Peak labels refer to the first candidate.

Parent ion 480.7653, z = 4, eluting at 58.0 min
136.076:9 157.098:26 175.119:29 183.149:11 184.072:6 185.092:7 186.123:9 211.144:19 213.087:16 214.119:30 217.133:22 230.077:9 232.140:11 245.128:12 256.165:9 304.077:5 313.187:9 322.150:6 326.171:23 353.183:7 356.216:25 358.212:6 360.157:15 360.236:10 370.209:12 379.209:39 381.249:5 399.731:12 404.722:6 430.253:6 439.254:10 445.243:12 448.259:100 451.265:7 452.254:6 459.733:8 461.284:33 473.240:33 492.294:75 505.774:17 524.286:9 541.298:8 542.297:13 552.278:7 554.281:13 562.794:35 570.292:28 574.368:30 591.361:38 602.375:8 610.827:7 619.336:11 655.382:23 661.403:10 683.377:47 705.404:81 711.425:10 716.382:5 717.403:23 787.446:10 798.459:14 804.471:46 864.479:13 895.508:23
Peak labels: y1 +R (175.119) | y3 +GK (360.236) | y4 +T (461.284) | y5 +I (574.368) | y6 +H (711.425) | y6++ (356.216) | y7 +S (798.459) | y7++ (399.731) | y8 +P (895.508) | y8++ (448.259) | y9++ +D (505.774) | y10++ +N (562.794) | y11++ +I (619.336) | b2 +FP (245.128) | b3 +D (360.157) | b4 +L (473.240) | b5 +P (570.292) | b6 +L (683.377) | y8-H2O++ (439.254) | y10-NH3++ (554.281) | y11-NH3++ (610.827) | b5-H2O (552.278) | a2 (217.133) | a4 (445.243) | a5 (542.297) | a6 (655.382) | PS-CO internal (157.098) | LP-CO internal (183.149) | PS internal (185.092) | GK internal (186.123) | LP internal (211.144) | PD internal (213.087) | ND internal (230.077) | PSH internal (322.150) | PDL internal (326.171)
Suggested sequence: FPDLPLINDPSHITGKR
Assignment confidence: 0.99
PTMs: none
Monoisotopic mass: 1919.0265 Da
Error: +2.9 ppm
Share of listed intensity explained: 58%
Bond coverage: 14 of 16
Observed mass: 1919.032 Da
Order not shown by the fragments: F1-P2, G15-K16

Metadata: The material is from Maribacter sp. MAR_2009_72. Experimental condition: strain: MAR_2009_72 (DSM 29384); material: cells; medium: HaHa_100V with 0.3 g/L casamino acids; treatment: galactose; dose: 2 g/L; time: harvest at OD600 0.25. The peptides come from proteins digested with trypsin. For these measurements the instrument was Q Exactive HF and fragmentation was done by HCD.